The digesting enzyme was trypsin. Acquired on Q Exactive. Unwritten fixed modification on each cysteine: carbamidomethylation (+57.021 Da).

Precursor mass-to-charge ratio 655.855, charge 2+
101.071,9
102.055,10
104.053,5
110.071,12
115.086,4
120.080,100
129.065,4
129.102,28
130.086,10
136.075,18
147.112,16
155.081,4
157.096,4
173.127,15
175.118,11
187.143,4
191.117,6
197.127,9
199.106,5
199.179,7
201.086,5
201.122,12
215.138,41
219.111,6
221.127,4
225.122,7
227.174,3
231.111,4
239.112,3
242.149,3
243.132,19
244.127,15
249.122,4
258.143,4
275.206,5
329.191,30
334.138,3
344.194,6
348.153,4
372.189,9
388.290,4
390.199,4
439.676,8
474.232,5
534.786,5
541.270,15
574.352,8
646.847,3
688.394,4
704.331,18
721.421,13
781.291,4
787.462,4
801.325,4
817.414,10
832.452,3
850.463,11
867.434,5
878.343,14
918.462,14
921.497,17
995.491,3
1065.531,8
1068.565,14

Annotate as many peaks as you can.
[(102.055, "a_1"), (120.080, "imm(F)"), (129.102, "y_1-H2O"), (130.086, "y_1-NH3"), (147.112, "y_1"), (191.117, "internal FA-CO"), (201.086, "internal AE"), (215.138, "a_2"), (219.111, "internal FA"), (225.122, "b_2-H2O"), (243.132, "b_2"), (275.206, "y_2"), (334.138, "internal EFG"), (348.153, "internal FAE"), (372.189, "b_3-H2O"), (388.290, "y_3"), (390.199, "b_3"), (534.786, "y_9(2+)"), (574.352, "y_5"), (646.847, "p-H2O(2+)"), (721.421, "y_6"), (832.452, "y_7-H2O"), (850.463, "y_7"), (921.497, "y_8"), (1068.565, "y_9")]

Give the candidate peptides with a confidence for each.
ELFAEFGELKK (0.99)

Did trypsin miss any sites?
n = 1; after K10.